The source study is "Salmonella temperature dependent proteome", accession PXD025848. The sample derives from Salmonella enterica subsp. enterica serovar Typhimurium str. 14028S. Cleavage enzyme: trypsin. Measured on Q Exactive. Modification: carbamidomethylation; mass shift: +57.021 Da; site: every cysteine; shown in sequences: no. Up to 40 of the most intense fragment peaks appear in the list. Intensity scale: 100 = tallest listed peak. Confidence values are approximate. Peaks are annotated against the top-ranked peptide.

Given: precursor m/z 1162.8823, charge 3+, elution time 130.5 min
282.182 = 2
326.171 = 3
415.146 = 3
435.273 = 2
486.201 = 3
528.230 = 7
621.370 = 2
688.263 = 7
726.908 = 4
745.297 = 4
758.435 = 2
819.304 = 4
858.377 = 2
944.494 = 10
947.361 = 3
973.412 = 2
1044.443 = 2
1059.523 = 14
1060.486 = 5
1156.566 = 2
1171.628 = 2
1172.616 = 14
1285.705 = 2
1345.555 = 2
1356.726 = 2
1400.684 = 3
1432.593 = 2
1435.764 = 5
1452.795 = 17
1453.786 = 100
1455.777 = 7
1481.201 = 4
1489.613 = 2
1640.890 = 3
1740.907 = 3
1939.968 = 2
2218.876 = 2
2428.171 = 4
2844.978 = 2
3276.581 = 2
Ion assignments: y3 at 435.273 | y5 at 621.370 | y6 at 758.435 | y8 at 944.494 | y10 at 1171.628 | y13 at 1452.795 | y13^2 at 726.908 | b4 at 415.146 | b5 at 528.230 | b6 at 688.263 | b7 at 819.304 | b8 at 947.361 | b12 at 1432.593 | y13-NH3 at 1435.764 | int. PAI at 282.182 | int. PDL at 326.171 | int. PDLC at 486.201 | int. PDLCMQ at 745.297
First choice: SDPDLCMQLDAWDAETSVPAILNGEHSVLFR
How sure: 45%
Lower-ranked matches: SDPDLCMQLDAWDAETSVPALLNGEHSVLFR, probability 45%
Measured neutral mass: 3485.625 Da